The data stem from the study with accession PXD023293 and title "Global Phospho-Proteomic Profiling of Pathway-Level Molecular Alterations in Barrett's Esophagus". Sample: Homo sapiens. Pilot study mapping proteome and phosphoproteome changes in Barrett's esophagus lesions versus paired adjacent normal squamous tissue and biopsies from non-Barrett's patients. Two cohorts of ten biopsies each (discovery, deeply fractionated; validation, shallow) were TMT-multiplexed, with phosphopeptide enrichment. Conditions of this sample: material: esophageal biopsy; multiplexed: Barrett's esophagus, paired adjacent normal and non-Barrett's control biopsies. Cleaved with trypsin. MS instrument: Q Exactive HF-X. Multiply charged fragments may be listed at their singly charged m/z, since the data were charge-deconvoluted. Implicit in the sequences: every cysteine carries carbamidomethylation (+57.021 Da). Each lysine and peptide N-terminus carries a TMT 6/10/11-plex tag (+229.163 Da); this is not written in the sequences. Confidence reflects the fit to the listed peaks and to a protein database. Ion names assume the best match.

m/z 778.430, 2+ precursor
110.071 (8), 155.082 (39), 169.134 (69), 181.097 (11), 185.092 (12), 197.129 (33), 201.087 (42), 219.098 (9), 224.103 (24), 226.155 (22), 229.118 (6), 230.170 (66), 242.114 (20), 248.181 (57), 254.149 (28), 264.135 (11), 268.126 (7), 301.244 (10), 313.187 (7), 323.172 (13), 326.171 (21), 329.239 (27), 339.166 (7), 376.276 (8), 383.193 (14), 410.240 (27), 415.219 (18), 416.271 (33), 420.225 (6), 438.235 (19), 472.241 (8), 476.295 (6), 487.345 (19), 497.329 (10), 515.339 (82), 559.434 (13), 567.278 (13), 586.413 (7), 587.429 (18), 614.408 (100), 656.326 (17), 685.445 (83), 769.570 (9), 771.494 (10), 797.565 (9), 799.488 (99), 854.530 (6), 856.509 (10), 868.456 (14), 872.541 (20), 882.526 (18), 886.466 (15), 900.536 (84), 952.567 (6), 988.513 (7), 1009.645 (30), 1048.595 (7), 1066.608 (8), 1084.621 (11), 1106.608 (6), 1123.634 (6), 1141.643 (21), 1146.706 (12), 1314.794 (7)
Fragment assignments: 219.098 is y2, 415.219 is y4, 472.241 is y5, 656.326 is y7, 329.239 is b1, 416.271 is b2, 515.339 is b3, 614.408 is b4, 685.445 is b5, 799.488 is b6, 900.536 is b7, 1084.621 is b9, 1141.643 is b10, 201.087 is y2-H2O, 497.329 is b3-H2O, 882.526 is b7-H2O, 1066.608 is b9-H2O, 1123.634 is b10-H2O, 301.244 is a1, 487.345 is a3, 586.413 is a4, 771.494 is a6, 872.541 is a7, 155.082 is int(GP), 169.134 is int(PV-CO), 185.092 is int(PS), 197.129 is int(PV), 224.103 is int(PSG-H2O), 229.118 is int(VE), 242.114 is int(PSG), 254.149 is int(GPV), 326.171 is int(PVE), 339.166 is int(PSGP), 383.193 is int(GPVE), 438.235 is int(PSGPV), 567.278 is int(PSGPVE), 230.170 is intact tag
Peptide call: VSVVANTPSGPVEA
Certainty: high
Also possible: nothing close
Mods: only the fixed ones
Chemical formula: C65[13C]4H115N16[15N]O23
Theoretical neutral mass: 1554.8456 Da
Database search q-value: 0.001
From protein: Collagen alpha-3(VI) chain (COL6A3, P12111)
Position in protein: 1887-1900
Residues the ladder does not order: P8-S9, P11-V12, E13-A14